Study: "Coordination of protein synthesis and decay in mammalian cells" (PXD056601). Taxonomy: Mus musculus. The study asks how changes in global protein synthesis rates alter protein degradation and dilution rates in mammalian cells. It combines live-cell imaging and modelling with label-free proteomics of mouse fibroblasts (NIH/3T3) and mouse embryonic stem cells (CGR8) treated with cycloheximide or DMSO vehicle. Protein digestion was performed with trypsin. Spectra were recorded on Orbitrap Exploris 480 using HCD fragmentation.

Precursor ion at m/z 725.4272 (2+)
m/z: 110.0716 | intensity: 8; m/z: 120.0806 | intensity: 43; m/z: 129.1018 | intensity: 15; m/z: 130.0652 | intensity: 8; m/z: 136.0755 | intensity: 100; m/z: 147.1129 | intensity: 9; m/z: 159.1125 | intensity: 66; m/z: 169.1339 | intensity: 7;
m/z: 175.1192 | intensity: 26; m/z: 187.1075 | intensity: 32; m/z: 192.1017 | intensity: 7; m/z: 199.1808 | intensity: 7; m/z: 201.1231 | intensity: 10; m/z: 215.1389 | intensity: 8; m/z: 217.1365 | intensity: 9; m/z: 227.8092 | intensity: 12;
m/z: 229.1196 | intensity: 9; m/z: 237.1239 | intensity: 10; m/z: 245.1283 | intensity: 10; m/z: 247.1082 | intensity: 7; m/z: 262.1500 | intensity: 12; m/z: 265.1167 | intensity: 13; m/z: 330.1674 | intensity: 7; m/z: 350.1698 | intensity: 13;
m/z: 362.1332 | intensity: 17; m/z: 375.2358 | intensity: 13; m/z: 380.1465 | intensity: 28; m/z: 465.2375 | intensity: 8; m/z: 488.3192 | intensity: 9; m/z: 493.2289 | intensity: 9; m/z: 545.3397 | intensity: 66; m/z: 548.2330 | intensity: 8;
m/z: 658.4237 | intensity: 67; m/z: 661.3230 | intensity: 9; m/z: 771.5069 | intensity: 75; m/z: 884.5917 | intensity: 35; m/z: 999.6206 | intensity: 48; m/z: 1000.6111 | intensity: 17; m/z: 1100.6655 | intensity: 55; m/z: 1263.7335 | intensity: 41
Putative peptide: SVYTDILLGLLSR
Est. probability: 90%
Elemental formula: C66H112N16O20; Calculated monoisotopic mass: 1448.8239 Da; Mass error: +11.0 ppm; Taxon: Mus musculus; Precursor neutral mass: 1448.840 Da; Residues the ladder does not order: S1-V2
Fragment assignments: {"175.12": "y1 +R", "262.15": "y2 +S", "375.24": "y3 +L", "488.32": "y4 +L", "545.34": "y5 +G", "658.42": "y6 +L", "771.51": "y7 +L", "884.59": "y8 +I", "999.62": "y9 +D", "1100.67": "y10 +T", "1263.73": "y11 +Y", "187.11": "b2 +SV", "350.17": "b3 +Y", "548.23": "b5-H2O", "661.32": "b6-H2O", "159.11": "a2", "201.12": "internal LS", "229.12": "internal DI", "237.12": "internal YT-CO", "247.11": "internal YT-H2O", "265.12": "internal YT", "330.17": "internal TDI", "362.13": "internal YTD-H2O", "380.15": "internal YTD", "493.23": "internal YTDI", "136.08": "imm. Y"}